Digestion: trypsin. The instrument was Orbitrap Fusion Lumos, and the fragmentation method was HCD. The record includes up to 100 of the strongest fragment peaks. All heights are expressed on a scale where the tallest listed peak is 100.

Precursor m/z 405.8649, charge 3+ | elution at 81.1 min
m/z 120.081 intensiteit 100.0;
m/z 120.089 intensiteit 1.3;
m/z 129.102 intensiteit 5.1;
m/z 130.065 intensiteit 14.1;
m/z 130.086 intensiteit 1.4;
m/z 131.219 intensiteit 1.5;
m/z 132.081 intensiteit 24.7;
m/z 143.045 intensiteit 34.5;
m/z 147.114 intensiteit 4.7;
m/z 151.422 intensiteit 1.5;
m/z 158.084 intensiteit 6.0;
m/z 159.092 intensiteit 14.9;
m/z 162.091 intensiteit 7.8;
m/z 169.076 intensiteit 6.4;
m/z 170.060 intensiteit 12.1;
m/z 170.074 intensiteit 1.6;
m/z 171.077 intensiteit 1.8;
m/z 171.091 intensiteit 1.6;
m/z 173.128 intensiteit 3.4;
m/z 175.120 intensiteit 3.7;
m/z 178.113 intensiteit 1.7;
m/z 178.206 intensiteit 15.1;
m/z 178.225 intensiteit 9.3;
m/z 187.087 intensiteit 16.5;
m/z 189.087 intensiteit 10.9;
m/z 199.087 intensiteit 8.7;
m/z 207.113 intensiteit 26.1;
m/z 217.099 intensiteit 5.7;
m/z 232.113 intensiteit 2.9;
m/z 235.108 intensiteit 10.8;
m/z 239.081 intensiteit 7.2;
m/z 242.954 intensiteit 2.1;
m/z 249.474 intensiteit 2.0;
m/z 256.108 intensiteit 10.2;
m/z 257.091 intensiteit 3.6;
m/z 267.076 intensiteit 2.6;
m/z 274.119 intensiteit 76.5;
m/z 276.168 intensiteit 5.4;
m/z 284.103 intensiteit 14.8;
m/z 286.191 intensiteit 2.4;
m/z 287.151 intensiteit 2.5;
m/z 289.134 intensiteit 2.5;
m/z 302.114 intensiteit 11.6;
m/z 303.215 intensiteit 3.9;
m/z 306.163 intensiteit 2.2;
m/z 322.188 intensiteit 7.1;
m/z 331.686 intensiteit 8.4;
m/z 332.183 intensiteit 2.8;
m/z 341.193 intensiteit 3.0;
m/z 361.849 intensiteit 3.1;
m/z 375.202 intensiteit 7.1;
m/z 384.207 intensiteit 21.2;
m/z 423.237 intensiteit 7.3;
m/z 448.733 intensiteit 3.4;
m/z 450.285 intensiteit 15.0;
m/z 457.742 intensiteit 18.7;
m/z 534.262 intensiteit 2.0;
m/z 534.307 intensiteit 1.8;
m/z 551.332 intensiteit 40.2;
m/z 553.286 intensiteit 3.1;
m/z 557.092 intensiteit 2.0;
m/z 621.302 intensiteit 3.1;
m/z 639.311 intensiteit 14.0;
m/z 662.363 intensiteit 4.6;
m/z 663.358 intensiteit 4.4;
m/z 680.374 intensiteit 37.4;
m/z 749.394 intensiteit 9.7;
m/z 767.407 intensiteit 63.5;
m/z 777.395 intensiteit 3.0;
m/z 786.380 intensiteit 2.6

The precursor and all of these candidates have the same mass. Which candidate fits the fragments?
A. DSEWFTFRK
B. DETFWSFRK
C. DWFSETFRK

Which one? C, DWFSETFRK. Count of matched b and y ions: 5 for A, 3 for B and 10 for C.

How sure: firm
Annotated peaks: {"120.081": "imm(F)", "129.102": "y_1-18", "130.086": "y_1-17", "147.114": "y_1", "159.092": "imm(W)", "207.113": "int. FS-28", "217.099": "int. FS-18", "235.108": "int. FS", "274.119": "a_2", "276.168": "y_4^2", "284.103": "b_2-18", "286.191": "y_2-17", "302.114": "b_2", "303.215": "y_2", "331.686": "y_5-18^2", "375.202": "y_6-18^2", "384.207": "y_6^2", "448.733": "y_7-18^2", "450.285": "y_3", "457.742": "y_7^2", "534.307": "y_4-17", "551.332": "y_4", "662.363": "y_5-18", "680.374": "y_5", "749.394": "y_6-18", "767.407": "y_6"}